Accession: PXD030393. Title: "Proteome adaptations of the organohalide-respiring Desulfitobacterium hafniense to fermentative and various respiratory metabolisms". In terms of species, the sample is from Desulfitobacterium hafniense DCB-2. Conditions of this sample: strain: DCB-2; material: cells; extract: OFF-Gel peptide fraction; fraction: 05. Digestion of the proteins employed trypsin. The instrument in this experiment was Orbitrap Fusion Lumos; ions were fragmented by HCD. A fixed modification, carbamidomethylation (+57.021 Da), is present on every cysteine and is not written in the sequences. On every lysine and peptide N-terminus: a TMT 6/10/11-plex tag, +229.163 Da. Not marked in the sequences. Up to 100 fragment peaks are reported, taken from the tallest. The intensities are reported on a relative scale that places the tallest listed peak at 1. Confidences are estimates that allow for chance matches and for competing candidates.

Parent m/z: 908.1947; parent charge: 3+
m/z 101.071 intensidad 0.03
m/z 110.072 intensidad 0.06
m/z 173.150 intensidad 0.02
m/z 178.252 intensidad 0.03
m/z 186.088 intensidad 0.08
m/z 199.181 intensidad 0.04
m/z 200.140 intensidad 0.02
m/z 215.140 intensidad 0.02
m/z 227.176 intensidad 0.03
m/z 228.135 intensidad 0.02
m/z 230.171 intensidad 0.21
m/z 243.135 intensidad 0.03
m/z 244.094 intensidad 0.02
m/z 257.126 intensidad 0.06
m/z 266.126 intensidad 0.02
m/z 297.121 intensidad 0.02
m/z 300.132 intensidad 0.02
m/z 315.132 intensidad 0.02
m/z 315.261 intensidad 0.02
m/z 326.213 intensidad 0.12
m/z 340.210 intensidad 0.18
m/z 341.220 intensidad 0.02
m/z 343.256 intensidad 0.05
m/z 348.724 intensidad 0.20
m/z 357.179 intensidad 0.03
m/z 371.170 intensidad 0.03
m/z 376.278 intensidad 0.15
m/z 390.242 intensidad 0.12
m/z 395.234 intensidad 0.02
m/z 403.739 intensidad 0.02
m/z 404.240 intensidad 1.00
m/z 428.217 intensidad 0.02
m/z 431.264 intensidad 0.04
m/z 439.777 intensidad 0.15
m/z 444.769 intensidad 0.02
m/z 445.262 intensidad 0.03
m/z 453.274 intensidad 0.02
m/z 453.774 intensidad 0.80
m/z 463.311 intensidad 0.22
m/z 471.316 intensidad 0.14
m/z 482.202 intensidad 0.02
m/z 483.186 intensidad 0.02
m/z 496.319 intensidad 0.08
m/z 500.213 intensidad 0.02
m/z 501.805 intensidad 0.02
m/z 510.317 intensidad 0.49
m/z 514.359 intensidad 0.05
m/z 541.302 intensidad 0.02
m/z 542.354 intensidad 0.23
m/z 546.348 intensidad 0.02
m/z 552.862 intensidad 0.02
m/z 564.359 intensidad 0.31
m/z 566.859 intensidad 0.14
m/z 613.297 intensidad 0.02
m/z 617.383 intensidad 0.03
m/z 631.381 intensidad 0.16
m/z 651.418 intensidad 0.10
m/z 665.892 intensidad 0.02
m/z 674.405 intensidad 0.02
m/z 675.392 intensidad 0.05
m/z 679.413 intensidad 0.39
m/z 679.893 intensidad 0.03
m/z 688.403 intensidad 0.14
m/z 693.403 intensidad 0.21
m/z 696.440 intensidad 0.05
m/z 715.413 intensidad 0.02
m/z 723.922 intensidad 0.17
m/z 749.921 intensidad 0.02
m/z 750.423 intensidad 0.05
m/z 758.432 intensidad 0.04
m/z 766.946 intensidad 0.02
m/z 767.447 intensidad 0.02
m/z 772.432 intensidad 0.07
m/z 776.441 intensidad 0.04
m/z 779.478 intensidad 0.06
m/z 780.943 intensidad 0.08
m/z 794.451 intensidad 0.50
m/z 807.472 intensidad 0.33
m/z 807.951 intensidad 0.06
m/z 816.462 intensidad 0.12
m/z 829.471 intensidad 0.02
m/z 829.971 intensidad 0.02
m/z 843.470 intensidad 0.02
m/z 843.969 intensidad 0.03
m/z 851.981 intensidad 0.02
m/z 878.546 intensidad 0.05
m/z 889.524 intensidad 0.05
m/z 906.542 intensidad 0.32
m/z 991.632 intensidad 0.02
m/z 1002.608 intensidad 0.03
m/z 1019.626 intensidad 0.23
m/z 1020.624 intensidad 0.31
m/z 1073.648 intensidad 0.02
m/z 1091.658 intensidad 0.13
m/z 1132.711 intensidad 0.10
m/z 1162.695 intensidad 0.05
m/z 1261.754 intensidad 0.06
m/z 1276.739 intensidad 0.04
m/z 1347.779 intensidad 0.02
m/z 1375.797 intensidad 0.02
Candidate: LQAHQVLLENANAALLTETSK [0.99]
Chemical formula: C114[13C]8H206N30[15N]2O37
Precursor mass error: +7.0 ppm
Matched intensity: 87%
Backbone bonds with an ion: 19 of 20
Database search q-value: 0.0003
Source protein: Ferredoxin (Dhaf_2795, B8FXA0)
Protein's organism: Desulfitobacterium hafniense
Neutral mass: 2721.562 Da
Residues whose order the peaks leave open: none
Ion assignments:
m/z 101.071: imm Q
m/z 110.072: imm H
m/z 186.088: int(NA)
m/z 199.181: int(LL-CO)
m/z 200.140: int(QV-CO)
m/z 215.140: int(LT)
m/z 227.176: int(LL)
m/z 228.135: int(QV)
m/z 230.171: intact tag
m/z 243.135: int(LE)
m/z 244.094: int(EN)
m/z 257.126: int(ANA)
m/z 266.126: int(HQ)
m/z 297.121: int(ENA-H2O)
m/z 300.132: int(NAN)
m/z 315.132: int(ENA)
m/z 315.261: a1
m/z 340.210: b4++
m/z 341.220: int(QVL)
m/z 343.256: b1
m/z 357.179: int(LEN)
m/z 371.170: int(NANA)
m/z 376.278: y1
m/z 395.234: b5-H2O++
m/z 404.240: b5++
m/z 428.217: int(LENA)
m/z 444.769: b6-H2O++
m/z 445.262: b6-NH3++
m/z 453.774: b6++
m/z 463.311: y2
m/z 471.316: b2
m/z 501.805: b7-NH3++
m/z 510.317: b7++
m/z 514.359: a3
m/z 542.354: b3
m/z 546.348: y3-H2O
m/z 564.359: y3
m/z 566.859: b8++
m/z 631.381: b9++
m/z 651.418: a4
m/z 675.392: y4-H2O
m/z 679.413: b4
m/z 679.893: b10-NH3++
m/z 688.403: b10++
m/z 693.403: y4
m/z 715.413: b11-NH3++
m/z 723.922: b11++
m/z 772.432: b12-NH3++
m/z 776.441: y5-H2O
m/z 779.478: a5
m/z 780.943: b12++
m/z 794.451: y5
m/z 807.472: b5
m/z 807.951: b13-NH3++
m/z 816.462: b13++
m/z 843.470: b14-NH3++
m/z 843.969: y14-NH3++
m/z 851.981: b14++
m/z 878.546: a6
m/z 906.542: b6
m/z 991.632: a7
m/z 1002.608: b7-NH3
m/z 1019.626: b7
m/z 1020.624: y7
m/z 1073.648: y8-H2O
m/z 1091.658: y8
m/z 1132.711: b8
m/z 1162.695: y9
m/z 1261.754: b9
m/z 1276.739: y10
m/z 1347.779: y11
m/z 1375.797: b10